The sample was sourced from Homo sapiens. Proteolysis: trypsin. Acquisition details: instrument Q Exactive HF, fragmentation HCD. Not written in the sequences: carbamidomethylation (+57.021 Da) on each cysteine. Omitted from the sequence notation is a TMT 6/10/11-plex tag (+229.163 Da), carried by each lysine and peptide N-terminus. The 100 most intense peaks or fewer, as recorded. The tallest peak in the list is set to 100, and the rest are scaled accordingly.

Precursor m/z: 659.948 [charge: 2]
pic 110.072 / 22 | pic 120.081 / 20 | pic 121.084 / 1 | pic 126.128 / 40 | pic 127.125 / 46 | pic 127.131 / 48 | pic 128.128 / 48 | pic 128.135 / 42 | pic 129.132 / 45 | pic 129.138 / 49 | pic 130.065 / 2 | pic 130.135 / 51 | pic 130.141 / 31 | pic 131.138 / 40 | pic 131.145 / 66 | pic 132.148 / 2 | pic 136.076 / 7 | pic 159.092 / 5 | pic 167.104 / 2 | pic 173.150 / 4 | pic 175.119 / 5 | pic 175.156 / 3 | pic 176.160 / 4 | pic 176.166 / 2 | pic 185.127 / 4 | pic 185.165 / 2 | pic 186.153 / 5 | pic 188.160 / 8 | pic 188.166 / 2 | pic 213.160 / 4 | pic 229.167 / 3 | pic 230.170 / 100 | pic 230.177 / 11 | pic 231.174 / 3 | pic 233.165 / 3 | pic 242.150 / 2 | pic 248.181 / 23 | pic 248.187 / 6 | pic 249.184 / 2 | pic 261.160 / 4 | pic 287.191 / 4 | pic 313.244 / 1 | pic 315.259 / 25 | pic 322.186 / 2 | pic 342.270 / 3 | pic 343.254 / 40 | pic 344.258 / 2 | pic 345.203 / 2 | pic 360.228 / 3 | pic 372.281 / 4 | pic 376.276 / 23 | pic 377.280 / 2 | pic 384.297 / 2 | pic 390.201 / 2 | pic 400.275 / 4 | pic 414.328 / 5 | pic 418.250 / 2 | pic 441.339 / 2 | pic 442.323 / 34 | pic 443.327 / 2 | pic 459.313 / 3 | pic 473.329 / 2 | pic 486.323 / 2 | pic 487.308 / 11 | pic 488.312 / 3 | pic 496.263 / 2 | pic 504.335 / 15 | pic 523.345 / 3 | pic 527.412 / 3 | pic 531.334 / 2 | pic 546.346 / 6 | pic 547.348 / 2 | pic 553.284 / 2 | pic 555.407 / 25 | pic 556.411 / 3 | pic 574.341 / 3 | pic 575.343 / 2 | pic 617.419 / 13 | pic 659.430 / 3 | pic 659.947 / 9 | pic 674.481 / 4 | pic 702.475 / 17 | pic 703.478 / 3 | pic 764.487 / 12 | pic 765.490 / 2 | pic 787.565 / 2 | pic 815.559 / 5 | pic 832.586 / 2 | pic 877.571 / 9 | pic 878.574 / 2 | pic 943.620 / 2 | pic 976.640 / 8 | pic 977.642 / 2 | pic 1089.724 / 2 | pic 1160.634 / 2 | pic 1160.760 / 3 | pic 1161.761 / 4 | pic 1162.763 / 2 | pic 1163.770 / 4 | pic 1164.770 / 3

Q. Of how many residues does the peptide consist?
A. The peptide is 7 residues long.

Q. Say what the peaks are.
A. 230.170 -> cleaved tag, 131.145 -> reporter ion, 130.135 -> reporter ion, 129.138 -> reporter ion, 128.128 -> reporter ion, 127.131 -> reporter ion, 127.125 -> reporter ion, 129.132 -> reporter ion, 128.135 -> reporter ion, 126.128 -> reporter ion, 131.138 -> reporter ion, 343.254 -> b1, 442.323 -> b2, 130.141 -> reporter ion, 315.259 -> a1, 555.407 -> b3, 376.276 -> y1, 120.081 -> immonium F, 702.475 -> b4, 504.335 -> y2, 617.419 -> y3, 764.487 -> y4, 487.308 -> y2-NH3, 877.571 -> y5, 659.947 -> precursor^2, 976.640 -> y6, 815.559 -> b5, 414.328 -> a2, 674.481 -> a4, 213.160 -> internal VL, 261.160 -> internal LF, 233.165 -> internal LF-CO, 527.412 -> a3, 231.174 -> cleaved tag iso1, 360.228 -> internal VLF, 488.312 -> y2-NH3 iso1, 703.478 -> b4 iso1, 556.411 -> b3 iso1, 765.490 -> y4 iso1, 242.150 -> internal LQ, 344.258 -> b1 iso1, 977.642 -> y6 iso1, 443.327 -> b2 iso1, 878.574 -> y5 iso1, 185.165 -> internal VL-CO, 943.620 -> b6, 132.148 -> reporter ion iso1, 377.280 -> y1 iso1, 787.565 -> a5, 486.323 -> y2-H2O, 121.084 -> immonium F iso1

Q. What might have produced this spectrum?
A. IVLFLQK 99%

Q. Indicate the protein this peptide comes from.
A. Unconventional myosin-Id (MYO1D, O94832), residues 701 to 707.

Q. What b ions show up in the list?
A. b1, b2, b3, b4, b5 and b6.